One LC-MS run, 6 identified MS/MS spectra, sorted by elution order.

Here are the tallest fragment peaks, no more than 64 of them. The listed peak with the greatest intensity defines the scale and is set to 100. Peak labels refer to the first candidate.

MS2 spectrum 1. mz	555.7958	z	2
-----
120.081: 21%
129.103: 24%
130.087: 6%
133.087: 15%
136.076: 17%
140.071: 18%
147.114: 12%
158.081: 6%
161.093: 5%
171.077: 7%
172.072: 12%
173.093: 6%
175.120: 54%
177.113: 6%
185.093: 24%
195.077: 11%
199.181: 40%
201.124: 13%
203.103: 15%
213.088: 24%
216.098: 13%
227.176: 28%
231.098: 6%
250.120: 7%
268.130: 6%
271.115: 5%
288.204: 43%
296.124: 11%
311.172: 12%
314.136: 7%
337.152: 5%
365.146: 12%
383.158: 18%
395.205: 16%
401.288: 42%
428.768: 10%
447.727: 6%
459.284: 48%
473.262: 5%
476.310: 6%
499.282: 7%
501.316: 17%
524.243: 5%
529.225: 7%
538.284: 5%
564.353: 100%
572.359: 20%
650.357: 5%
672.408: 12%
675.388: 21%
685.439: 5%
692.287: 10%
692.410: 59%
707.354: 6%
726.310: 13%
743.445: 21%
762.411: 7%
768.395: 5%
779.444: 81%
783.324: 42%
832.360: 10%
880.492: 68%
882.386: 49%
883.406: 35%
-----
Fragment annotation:
175.120	y1 +R
288.204	y2 +I
401.288	y3 +L
564.353	y4 +Y
692.410	y5 +Q
779.444	y6 +S
880.492	y7 +T
231.098	b2 +Q[+0.9840]T
675.388	y5-NH3
762.411	y6-NH3
213.088	b2-H2O
314.136	b3-H2O
529.225	b5-H2O
692.287	b6-H2O
203.103	a2
199.181	int. LI-CO
216.098	int. SQ
227.176	int. LI
136.076	imm Y
Peptide candidates:
1. Q[+0.9840]TTSQYLIR (0.99)
Mods: deamidation on Q1
Order not fixed by the main ion series: Q1-T2

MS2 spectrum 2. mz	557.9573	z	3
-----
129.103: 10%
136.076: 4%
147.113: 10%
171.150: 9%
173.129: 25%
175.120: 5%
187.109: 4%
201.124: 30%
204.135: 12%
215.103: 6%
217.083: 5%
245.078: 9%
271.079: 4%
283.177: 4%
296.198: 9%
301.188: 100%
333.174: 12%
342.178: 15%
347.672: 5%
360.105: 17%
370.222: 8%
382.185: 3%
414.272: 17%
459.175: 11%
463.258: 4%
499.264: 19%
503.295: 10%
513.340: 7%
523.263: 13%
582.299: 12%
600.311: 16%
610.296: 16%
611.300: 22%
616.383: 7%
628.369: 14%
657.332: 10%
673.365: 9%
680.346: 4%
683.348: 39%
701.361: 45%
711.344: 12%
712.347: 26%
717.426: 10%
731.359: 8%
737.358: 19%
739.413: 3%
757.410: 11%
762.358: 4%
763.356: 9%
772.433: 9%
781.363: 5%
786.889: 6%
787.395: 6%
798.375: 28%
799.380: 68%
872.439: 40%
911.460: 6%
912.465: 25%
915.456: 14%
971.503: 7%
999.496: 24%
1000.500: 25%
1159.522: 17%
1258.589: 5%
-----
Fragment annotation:
147.113	y1 +K
204.135	y2 +G
301.188	y3 +P
414.272	y4 +L
513.340	y5 +V
628.369	y6 +D
757.410	y7 +E
872.439	y8 +D
971.503	y9 +V
370.222	b3 +RNV
499.264	b4 +E
600.311	b5 +T
701.361	b6 +T
915.456	b8 +VD
1159.522	b10 +ED
1258.589	b11 +V
129.103	y1-H2O
187.109	y2-NH3
283.177	y3-H2O
582.299	b5-H2O
683.348	b6-H2O
342.178	b6-H2O++
673.365	a6
173.129	int. TV-CO
201.124	int. TV
215.103	int. VD
217.083	int. DE-CO
245.078	int. DE
360.105	int. DED
459.175	int. VDED
Peptide candidates:
1. RNVETTVDEDVLPGK (0.99)
Mods: none
Order not fixed by the main ion series: R1-V3

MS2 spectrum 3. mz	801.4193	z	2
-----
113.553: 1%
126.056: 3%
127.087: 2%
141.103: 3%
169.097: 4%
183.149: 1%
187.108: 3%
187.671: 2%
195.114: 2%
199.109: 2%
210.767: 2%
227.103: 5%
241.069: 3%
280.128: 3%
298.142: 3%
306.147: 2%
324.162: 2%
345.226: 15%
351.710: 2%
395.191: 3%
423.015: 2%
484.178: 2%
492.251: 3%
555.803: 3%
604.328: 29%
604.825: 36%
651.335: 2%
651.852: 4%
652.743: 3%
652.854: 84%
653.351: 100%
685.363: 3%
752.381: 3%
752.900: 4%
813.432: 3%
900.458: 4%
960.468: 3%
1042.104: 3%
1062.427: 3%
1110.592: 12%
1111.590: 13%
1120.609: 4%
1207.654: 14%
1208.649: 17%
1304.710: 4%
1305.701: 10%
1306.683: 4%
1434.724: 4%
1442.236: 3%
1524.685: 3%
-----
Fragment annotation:
345.226	y3 +GIR
685.363	y6 +PQD
813.432	y8 +GA
900.458	y9 +S
1110.592	y11 +PL
555.803	y11++
1207.654	y12 +P
604.328	y12++
1304.710	y13 +P
652.854	y13++
169.097	b2 +AP
298.142	b3 +E
395.191	b4 +P
492.251	b5 +P
280.128	b3-H2O
141.103	a2
195.114	int. PP
199.109	int. PE-CO
227.103	int. PE
604.825	y12++ M+1
653.351	y13++ M+1
1111.590	y11 M+1
1208.649	y12 M+1
Peptide candidates:
1. APEPPPLSGAPQDGIR (0.99)
Mods: none
Order not fixed by the main ion series: A1-P2, P6-L7, G9-A10, P11-D13, G14-R16

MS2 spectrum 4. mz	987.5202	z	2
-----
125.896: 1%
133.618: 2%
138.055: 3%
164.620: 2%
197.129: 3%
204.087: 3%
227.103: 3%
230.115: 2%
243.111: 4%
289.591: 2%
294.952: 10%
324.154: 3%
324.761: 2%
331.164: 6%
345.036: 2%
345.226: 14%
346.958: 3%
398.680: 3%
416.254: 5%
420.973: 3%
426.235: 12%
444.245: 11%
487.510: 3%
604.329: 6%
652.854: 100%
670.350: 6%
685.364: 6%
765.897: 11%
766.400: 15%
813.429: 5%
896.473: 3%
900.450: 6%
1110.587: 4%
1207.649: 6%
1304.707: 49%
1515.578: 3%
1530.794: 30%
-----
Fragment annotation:
345.226	y3 +GIR
685.364	y6 +PQD
813.429	y8 +GA
900.450	y9 +S
1110.587	y11 +PL
1207.649	y12 +P
604.329	y12++
1304.707	y13 +P
652.854	y13++
1530.794	y15 +PE
765.897	y15++
444.245	b5
670.350	b7 +PE
197.129	b2-H2O
426.235	b5-H2O
416.254	a5
227.103	int. PE
230.115	int. TGA
324.154	int. PEP
331.164	int. TTGA
766.400	y15++ M+1
Peptide candidates:
1. LTTGAPEPPPLSGAPQDGIR (0.90)
Mods: none
Order not fixed by the main ion series: L1-A5, P6-E7, P10-L11, G13-A14, P15-D17, G18-R20

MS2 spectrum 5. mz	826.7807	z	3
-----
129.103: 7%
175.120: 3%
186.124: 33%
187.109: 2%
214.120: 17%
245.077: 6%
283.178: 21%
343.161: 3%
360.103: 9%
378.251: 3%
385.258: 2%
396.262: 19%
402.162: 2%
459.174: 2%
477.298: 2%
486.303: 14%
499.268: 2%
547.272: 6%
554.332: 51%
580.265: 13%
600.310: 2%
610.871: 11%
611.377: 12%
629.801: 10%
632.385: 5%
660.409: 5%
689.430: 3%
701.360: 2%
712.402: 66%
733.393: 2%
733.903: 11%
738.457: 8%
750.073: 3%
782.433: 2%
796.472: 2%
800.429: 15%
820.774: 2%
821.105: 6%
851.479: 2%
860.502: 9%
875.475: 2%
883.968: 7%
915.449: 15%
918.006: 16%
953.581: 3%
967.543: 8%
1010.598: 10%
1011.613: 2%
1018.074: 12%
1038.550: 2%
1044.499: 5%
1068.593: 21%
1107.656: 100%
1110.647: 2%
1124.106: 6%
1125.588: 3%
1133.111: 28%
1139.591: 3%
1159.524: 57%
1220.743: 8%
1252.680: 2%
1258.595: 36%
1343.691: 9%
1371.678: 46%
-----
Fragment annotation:
175.120	y1 +R
385.258	y3 +PL
486.303	y4 +T
712.402	y6 +PE
953.581	y8 +KL
477.298	y8++
1010.598	y9 +G
1107.656	y10 +P
554.332	y10++
1220.743	y11 +L
610.871	y11++
660.409	y12++ +V
782.433	y14++ +ED
499.268	b4
600.310	b5 +T
701.360	b6 +T
800.429	b7 +V
915.449	b8 +D
1044.499	b9 +E
1159.524	b10 +D
580.265	b10++
1258.595	b11 +V
629.801	b11++
1371.678	b12 +L
883.968	b16++
1038.550	b19-H2O++
1343.691	a12
820.774	precursor-H2O+++
821.105	precursor-NH3+++
186.124	int. GK
214.120	int. NV
245.077	int. DE
283.178	int. PGK
343.161	int. NVE
360.103	int. DED
396.262	int. LPGK
459.174	int. VDED
611.377	y11++ M+1
Peptide candidates:
1. RNVETTVDEDVLPGKLPETPLR (0.99)
Mods: none
Order not fixed by the main ion series: R1-E4, K15-L16, P17-E18, P20-L21

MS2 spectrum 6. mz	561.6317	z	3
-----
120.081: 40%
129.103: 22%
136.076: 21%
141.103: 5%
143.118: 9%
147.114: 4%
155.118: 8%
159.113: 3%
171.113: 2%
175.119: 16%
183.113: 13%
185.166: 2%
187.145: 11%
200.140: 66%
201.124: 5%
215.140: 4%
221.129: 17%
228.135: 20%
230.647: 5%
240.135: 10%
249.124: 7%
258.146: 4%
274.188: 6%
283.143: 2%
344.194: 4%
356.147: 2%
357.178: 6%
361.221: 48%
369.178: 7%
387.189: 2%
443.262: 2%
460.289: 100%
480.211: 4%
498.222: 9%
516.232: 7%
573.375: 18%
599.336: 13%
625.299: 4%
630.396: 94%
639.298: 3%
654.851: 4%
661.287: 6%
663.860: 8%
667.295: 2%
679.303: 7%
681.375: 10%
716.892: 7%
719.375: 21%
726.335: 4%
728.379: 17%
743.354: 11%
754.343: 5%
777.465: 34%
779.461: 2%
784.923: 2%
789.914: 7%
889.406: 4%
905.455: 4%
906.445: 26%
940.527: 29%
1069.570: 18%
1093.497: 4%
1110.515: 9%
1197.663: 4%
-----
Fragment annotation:
175.119	y1 +R
274.188	y2 +V
361.221	y3 +S
460.289	y4 +V
230.647	y4++
573.375	y5 +I
630.396	y6 +G
777.465	y7 +F
940.527	y8 +Y
1069.570	y9 +E
1197.663	y10 +K
599.336	y10++
663.860	y11++ +E
728.379	y12++ +E
784.923	y13++ +L
228.135	b2 +NL
357.178	b3 +E
743.354	b6 +EKE
1110.515	b9 +YFG
344.194	y3-NH3
443.262	y4-NH3
654.851	y11-H2O++
719.375	y12-H2O++
726.335	b6-NH3
1093.497	b9-NH3
200.140	a2
143.118	int. GI-CO
171.113	int. GI
240.135	int. EK-H2O
258.146	int. EK
369.178	int. EEK-H2O
387.189	int. EEK
516.232	int. EEKE
120.081	imm F
136.076	imm Y
Peptide candidates:
1. NLEEKEYFGIVSVR (0.99)
Mods: none
Order not fixed by the main ion series: none

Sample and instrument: Sample from Homo sapiens. Ions fragmented via HCD.